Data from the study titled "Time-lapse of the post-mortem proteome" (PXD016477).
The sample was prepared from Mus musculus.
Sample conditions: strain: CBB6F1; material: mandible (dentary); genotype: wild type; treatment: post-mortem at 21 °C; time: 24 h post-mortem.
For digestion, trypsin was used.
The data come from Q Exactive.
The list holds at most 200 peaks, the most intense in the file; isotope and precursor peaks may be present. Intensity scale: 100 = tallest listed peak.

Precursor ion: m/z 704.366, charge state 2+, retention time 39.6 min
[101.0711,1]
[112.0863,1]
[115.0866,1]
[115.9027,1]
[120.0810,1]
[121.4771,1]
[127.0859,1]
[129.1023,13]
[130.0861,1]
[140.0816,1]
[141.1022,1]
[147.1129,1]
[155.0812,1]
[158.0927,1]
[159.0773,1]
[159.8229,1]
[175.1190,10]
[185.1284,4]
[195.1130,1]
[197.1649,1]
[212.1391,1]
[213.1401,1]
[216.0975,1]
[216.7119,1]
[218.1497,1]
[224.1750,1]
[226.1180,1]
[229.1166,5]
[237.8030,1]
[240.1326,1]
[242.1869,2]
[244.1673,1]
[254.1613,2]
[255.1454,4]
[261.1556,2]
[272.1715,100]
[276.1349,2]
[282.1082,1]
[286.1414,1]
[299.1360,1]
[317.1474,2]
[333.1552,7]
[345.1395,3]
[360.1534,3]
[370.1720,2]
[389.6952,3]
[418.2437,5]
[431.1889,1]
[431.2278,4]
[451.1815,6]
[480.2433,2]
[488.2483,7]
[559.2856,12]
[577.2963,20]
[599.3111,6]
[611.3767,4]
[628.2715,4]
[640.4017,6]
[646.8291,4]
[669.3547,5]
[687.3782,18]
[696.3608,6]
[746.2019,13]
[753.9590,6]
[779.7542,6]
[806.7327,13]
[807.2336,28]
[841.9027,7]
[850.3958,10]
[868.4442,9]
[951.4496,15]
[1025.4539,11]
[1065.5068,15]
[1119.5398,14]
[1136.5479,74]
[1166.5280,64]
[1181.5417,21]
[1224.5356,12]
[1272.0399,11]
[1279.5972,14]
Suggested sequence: KISQTAQTYDPR - probable, 90%
Modified residues: none; Bond coverage: 5 of 11; Protein match: Ryanodine receptor 1 (Ryr1, E9PZQ0); Observed mass: 1406.717 Da
Peak assignments: 175.1190 is y1 | 272.1715 is y2 | 850.3958 is y7 | 951.4496 is y8 | 1166.5280 is y10 | 242.1869 is b2 | 1136.5479 is b10 | 158.0927 is y1-NH3 | 254.1613 is y2-H2O | 255.1454 is y2-NH3 | 370.1720 is y3-NH3 | 224.1750 is b2-H2O | 1119.5398 is b10-NH3 | 216.0975 is internal SQ | 101.0711 is Imm-Q | 112.0863 is Imm-R-NH3